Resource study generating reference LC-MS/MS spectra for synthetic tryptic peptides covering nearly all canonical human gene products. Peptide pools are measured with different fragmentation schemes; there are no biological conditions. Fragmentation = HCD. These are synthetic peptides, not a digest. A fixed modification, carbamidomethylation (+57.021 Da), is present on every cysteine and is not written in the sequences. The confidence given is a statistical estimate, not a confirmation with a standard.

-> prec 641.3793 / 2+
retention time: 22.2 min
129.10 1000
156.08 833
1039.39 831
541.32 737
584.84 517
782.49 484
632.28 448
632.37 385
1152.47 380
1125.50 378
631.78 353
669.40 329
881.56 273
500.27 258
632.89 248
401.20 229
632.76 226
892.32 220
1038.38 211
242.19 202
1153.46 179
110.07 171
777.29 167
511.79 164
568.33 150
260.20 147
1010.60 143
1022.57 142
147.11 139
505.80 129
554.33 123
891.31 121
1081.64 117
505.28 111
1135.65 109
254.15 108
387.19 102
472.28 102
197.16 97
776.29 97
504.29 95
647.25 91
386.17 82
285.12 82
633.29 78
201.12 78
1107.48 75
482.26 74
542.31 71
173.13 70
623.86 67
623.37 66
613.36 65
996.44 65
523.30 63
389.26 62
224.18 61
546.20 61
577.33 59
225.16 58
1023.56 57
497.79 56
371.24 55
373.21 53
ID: LSAEVIKGSHLK (prob. 0.99)
Mods: none
Formula: C57H100N16O17
Calculated mass: 1280.7452 Da
Bond coverage: 8 of 11
Observed mass: 1280.744 Da
Order taken from the database: K7-H10
Fragment ions: Imm-H at 110.07 | y1-H2O at 129.10 | y1 at 147.11 | a2 at 173.13 | b2 at 201.12 | y2-H2O at 242.19 | b3-H2O at 254.15 | y2 at 260.20 | a4 at 373.21 | SAEV internal at 387.19 | b4 at 401.20 | a5 at 472.28 | b5-H2O at 482.26 | b5 at 500.27 | y9++ at 505.80 | b10++ at 511.79 | y5-H2O at 523.30 | b11++ at 568.33 | y11++ at 584.84 | b6 at 613.36 | p-H2O++ at 632.37 | y6 at 669.40 | y7 at 782.49 | y8 at 881.56 | y9 at 1010.60 | b10 at 1022.57 | y10 at 1081.64 | b11 at 1135.65